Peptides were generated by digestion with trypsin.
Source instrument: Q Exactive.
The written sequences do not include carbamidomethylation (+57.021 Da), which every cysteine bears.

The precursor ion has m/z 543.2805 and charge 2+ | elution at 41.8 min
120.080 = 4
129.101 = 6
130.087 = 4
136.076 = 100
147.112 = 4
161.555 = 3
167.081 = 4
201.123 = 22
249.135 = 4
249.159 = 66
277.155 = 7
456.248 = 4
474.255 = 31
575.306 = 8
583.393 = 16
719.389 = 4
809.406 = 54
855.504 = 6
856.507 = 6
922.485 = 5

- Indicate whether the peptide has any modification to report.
  No.

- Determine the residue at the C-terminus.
  Residue: lysine (K).

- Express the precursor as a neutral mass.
  The m/z less the proton mass (1.00728), all multiplied by 2, is 1084.546 Da.

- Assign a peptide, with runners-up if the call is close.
  1) YLSFTPTEK (high, 99%)

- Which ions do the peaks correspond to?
  immonium F (120.080) | y1-18 (129.101) | y1-17 (130.087) | immonium Y (136.076) | y1 (147.112) | int LS (201.123) | a2 (249.159) | b2 (277.155) | y4-18 (456.248) | y4 (474.255) | y5 (575.306) | y7 (809.406) | y8 (922.485)

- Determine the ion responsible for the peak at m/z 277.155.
  Identity of m/z 277.155: b2 - the first 2 residues (YL), charge 1+.

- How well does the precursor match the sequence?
  Since the calculated m/z is 543.2793, the error works out to +2.2 ppm.

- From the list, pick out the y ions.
  y1, y4, y5, y7 and y8.